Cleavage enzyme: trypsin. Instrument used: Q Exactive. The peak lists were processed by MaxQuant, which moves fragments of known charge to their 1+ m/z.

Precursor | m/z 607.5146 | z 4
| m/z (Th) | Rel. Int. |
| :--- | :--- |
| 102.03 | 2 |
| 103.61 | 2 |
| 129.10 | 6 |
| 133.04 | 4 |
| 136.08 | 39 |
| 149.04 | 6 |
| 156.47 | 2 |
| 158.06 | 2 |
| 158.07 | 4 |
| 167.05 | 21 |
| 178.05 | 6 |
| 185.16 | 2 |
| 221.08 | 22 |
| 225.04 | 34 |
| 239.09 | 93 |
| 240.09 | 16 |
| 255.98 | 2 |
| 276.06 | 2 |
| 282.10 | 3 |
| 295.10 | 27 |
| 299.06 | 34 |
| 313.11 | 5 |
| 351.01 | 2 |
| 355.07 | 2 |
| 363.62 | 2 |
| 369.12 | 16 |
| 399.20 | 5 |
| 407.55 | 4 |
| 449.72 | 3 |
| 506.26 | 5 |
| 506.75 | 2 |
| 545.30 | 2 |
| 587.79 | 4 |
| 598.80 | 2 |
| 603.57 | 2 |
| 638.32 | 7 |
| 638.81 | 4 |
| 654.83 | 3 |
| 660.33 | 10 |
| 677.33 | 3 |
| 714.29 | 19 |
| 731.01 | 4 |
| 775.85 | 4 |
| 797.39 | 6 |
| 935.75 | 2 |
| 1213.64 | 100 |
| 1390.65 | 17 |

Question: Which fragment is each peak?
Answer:
y5: 545.30
y6 +D: 660.33
y7 +H: 797.39
y7++: 399.20
y8++ +T: 449.72
y9++ +L: 506.26
y10++ +Y: 587.79
y11++ +T: 638.32
y12 +D: 1390.65
y13++ +C(cam): 775.85
b5: 714.29
imm(C(cam)): 133.04
imm(Y): 136.08

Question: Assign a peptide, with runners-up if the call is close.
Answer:
1) KFYC(cam)DYC(cam)DTYLTHDSPSVR 0.99

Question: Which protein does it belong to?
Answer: U1 small nuclear ribonucleoprotein C (SNRPC, P09234), residues 3 to 21.

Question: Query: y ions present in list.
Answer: y5, y6, y7, y8, y9, y10, y11, y12 and y13.

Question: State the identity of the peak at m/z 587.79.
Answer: The peak at m/z 587.79 belongs to y10++, i.e. the last 10 residues (YLTHDSPSVR), charge 2+.

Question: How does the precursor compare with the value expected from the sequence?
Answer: -0.6 ppm, based on a calculated m/z of 607.5150.